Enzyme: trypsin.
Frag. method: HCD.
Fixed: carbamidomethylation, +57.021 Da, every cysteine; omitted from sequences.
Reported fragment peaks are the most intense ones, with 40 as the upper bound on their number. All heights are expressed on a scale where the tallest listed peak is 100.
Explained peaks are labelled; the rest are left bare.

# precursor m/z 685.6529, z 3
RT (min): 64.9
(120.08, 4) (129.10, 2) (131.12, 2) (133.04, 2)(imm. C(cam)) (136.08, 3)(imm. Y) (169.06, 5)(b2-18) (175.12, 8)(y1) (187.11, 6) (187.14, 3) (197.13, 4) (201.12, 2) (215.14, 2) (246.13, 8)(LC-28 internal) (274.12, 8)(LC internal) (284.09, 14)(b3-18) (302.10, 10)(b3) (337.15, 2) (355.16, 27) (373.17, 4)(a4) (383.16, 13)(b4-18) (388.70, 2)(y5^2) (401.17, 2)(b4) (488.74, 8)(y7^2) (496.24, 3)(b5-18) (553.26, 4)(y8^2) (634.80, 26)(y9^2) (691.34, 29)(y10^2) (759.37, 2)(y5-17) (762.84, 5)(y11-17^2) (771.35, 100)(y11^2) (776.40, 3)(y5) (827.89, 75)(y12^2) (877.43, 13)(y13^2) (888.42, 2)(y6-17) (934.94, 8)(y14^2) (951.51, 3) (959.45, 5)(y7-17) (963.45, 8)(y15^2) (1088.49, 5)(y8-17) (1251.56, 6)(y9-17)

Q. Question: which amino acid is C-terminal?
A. That is arginine (R).

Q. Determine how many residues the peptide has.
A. Residue count: 16.

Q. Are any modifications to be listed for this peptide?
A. No, nothing to report.

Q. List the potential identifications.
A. EGDVLCIYEAEMQWRR
Estimated confidence: firm

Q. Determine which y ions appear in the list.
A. y1, y5, y7, y8, y9, y10, y11, y12, y13, y14 and y15.

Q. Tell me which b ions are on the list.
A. b3 and b4.

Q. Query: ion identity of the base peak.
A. The annotation at m/z 771.35 is y11^2, which stands for the last 11 residues (CIYEAEMQWRR), charge 2+.